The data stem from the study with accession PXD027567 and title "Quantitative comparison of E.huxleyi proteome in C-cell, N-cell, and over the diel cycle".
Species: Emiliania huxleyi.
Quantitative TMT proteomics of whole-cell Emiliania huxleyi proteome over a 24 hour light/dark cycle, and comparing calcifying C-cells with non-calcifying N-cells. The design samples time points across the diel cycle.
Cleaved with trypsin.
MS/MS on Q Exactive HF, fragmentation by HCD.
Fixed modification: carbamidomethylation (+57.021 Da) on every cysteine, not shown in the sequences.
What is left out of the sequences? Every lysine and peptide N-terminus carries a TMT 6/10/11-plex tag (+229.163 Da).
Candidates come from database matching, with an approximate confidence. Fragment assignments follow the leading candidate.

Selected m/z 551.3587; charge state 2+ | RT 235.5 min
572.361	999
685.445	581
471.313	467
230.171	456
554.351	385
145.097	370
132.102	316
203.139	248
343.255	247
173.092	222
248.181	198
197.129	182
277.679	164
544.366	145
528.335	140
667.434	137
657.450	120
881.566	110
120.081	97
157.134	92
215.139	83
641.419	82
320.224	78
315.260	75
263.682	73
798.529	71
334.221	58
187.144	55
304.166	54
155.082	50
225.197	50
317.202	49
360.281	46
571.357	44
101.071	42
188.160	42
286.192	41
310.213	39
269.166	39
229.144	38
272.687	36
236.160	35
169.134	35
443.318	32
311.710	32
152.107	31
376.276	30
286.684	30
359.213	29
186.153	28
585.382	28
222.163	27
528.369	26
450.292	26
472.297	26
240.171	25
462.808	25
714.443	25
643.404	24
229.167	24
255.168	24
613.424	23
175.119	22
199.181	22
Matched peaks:
immonium Q: 101.071
y1: 132.102
TA-28 internal: 145.097
TA-18 internal: 155.082
TA internal: 173.092
TL-28 internal: 187.144
TL-18 internal: 197.129
y2: 203.139
TL internal: 215.139
tag ion: 230.171
a1: 315.260
b1: 343.255
a2: 443.318
b2: 471.313
a3: 544.366
b3-18: 554.351
b3: 572.361
a4: 657.450
b4-18: 667.434
b4: 685.445
b5: 798.529
b6-18: 881.566
Proposed peptide: LQTLLTAL
Certainty: 99%
Mods: only the fixed ones; Elemental formula: C48[13C]4H93N10[15N]O14; Mass error: +1.9 ppm; Cleavages seen: 7 of 7